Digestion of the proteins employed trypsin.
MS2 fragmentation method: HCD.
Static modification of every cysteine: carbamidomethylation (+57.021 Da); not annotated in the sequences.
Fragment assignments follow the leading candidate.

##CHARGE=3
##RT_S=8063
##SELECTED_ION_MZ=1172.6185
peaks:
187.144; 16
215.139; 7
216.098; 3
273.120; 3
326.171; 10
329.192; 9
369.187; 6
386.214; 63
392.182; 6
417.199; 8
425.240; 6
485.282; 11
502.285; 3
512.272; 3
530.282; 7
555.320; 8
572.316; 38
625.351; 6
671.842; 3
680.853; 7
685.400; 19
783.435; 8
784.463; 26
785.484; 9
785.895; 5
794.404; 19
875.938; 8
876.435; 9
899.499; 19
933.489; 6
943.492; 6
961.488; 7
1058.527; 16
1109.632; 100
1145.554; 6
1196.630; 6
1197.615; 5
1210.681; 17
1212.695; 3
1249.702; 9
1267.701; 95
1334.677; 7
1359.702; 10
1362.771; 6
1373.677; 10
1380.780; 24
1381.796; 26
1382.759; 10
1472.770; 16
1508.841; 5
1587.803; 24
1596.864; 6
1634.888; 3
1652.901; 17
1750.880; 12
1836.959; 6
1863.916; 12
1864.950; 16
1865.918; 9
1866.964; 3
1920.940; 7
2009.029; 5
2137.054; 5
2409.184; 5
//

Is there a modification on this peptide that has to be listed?
No reportable modification.

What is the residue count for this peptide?
Residue count: 33.

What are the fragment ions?
1109.632 is y11, 1267.701 is y13, 386.214 is y4, 572.316 is y6, 784.463 is y8, 1381.796 is y14 iso1, 1587.803 is b14, 1380.780 is y14, 685.400 is y7, 899.499 is y9, 794.404 is b14²⁺, 1210.681 is y12, 1652.901 is y17, 187.144 is a2, 1472.770 is b13, 1750.880 is b15, 485.282 is y5, 326.171 is internal-DLP, 1359.702 is b12, 329.192 is y3, 876.435 is b15²⁺ iso1, 1249.702 is y13-H2O, 417.199 is b4, 783.435 is b7, 875.938 is b15²⁺, 555.320 is y11²⁺, 530.282 is b5, 215.139 is b2, 1196.630 is b11, 625.351 is y13-H2O²⁺, 392.182 is internal-YID, 369.187 is y4-NH3, 1362.771 is y14-H2O, 425.240 is internal-PIDV, 785.895 is b14-NH3²⁺, 1508.841 is y15, 512.272 is b5-H2O, 273.120 is internal-GSQ, 502.285 is a5, 216.098 is internal-TN, 1634.888 is y17-H2O, 671.842 is b12-NH3²⁺

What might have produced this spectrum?
TLSDLPRPTTNYIDYLGSQLGTPIDVISVGPGR (prob. 99%)